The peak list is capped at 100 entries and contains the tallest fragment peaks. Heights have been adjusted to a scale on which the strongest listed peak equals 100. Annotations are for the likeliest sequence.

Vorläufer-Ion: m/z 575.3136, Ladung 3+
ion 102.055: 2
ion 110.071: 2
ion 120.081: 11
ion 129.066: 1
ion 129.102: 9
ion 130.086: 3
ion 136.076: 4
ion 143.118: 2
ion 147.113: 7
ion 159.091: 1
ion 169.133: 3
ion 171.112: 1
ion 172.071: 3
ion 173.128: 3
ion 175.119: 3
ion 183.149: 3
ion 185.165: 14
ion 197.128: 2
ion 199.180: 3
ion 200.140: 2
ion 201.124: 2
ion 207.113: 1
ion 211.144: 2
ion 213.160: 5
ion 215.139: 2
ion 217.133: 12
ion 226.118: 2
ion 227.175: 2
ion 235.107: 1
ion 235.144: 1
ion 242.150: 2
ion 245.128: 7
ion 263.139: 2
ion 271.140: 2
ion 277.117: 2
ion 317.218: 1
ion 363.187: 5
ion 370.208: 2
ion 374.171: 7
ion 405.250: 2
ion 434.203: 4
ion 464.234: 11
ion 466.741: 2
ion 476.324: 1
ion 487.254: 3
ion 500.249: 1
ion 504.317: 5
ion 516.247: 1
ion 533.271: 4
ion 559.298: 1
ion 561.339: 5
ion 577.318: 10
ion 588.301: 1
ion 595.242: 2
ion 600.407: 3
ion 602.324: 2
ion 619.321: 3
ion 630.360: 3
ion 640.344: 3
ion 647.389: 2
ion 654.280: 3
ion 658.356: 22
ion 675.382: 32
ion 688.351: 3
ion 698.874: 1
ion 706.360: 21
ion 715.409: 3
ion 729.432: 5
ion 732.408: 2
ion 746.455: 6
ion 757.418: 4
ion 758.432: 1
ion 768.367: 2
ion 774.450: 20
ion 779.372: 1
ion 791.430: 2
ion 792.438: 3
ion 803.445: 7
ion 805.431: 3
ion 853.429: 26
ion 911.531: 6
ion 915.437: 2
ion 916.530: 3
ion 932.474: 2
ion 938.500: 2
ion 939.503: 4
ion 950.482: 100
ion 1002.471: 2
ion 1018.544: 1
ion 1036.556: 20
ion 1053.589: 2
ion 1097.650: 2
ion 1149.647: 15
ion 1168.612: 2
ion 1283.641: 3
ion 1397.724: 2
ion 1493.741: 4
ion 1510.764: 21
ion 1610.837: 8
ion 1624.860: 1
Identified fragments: 102.055 (imm. E) | 120.081 (imm. F) | 129.102 (y1-H2O+) | 130.086 (y1-NH3+) | 136.076 (imm. Y) | 147.113 (y1+) | 169.133 (internal VP-CO) | 172.071 (internal GN) | 197.128 (internal VP) | 215.139 (internal IT) | 217.133 (internal PF-CO) | 235.144 (internal YV-CO) | 245.128 (internal PF) | 263.139 (internal YV) | 271.140 (internal VGN) | 277.117 (internal FE) | 363.187 (y3+) | 370.208 (internal VGNV) | 374.171 (internal PFE) | 405.250 (b3+) | 434.203 (internal YVGN) | 464.234 (y4+) | 466.741 (y8-H2O++) | 476.324 (a4+) | 487.254 (internal PFEI) | 504.317 (b4+) | 561.339 (b5+) | 577.318 (y5+) | 588.301 (internal PFEIT) | 647.389 (a6+) | 658.356 (b6-NH3+) | 675.382 (b6+) | 688.351 (y6-H2O+) | 706.360 (y6+) | 746.455 (a7+) | 757.418 (b7-NH3+) | 774.450 (b7+) | 853.429 (y7+) | 932.474 (y8-H2O+) | 950.482 (y8+)
Interpretation: KIYVGNVPFEITSEK
ID confidence: 99%
PTMs: none; Elemental formula: C80H126N18O24; Theoretical neutral mass: 1722.9192 Da; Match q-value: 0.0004

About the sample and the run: Taxon: Nicotiana benthamiana. Sample details: material: leaf nuclear fractions and isolated Cajal bodies; extract: fluorescence-activated sorted nuclei and particles, crosslink reversed; method: label-free, Orbitrap Exploris 480, top20 HCD; pooled peak list. Enzyme used for proteolysis: trypsin. Multiply charged fragments may be listed at their singly charged m/z, since the data were charge-deconvoluted.